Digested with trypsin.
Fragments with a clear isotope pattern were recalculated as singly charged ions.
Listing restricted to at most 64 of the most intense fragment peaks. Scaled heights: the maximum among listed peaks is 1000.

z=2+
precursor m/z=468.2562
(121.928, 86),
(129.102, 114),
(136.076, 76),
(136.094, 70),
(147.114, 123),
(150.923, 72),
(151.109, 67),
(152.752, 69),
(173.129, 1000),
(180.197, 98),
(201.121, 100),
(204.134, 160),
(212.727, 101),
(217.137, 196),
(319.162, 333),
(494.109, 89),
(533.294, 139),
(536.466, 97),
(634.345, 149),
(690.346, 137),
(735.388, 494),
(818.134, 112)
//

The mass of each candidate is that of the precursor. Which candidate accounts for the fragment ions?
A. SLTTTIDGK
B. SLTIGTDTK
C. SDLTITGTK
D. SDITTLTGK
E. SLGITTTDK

A, i.e. SLTTTIDGK.

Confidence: high
Assignments:
| m/z | ion |
|---|---|
| 129.102 | y1-H2O+ |
| 147.114 | y1+ |
| 173.129 | a2+ |
| 201.121 | b2+ |
| 204.134 | y2+ |
| 319.162 | y3+ |
| 533.294 | y5+ |
| 634.345 | y6+ |
| 735.388 | y7+ |